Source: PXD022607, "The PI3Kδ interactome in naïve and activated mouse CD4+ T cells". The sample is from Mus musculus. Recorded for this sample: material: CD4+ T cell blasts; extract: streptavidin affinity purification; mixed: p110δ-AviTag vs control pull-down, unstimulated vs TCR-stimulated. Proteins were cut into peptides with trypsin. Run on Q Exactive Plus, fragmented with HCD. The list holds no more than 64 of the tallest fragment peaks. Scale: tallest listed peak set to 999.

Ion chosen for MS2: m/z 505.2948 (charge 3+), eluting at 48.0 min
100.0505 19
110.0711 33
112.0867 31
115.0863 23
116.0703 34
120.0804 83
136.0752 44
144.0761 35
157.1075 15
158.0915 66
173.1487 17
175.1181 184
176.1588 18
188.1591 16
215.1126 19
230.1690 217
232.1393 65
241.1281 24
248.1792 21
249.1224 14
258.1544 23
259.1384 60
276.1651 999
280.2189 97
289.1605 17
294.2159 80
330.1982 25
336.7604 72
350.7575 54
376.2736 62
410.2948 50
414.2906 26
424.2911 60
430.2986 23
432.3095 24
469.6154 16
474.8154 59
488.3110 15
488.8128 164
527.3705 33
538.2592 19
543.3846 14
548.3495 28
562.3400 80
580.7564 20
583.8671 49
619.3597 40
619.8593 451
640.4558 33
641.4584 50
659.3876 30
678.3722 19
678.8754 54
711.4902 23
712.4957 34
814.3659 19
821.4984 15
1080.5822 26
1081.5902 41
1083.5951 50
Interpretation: (+229.16)-K(+229.16)LFEFDTR (almost certain)
Precursor error: -5.3 ppm; Observed mass: 1512.863 Da
Ion assignments:
m/z 112.0867: immonium R-NH3
m/z 120.0804: immonium F
m/z 157.1075: y1-H2O
m/z 158.0915: y1-NH3
m/z 175.1181: y1
m/z 230.1690: whole tag
m/z 258.1544: y2-H2O
m/z 259.1384: y2-NH3
m/z 276.1651: y2
m/z 294.2159: b1++
m/z 350.7575: b2++
m/z 424.2911: b3++
m/z 488.8128: b4++
m/z 538.2592: y4
m/z 619.8593: b6++
m/z 814.3659: y6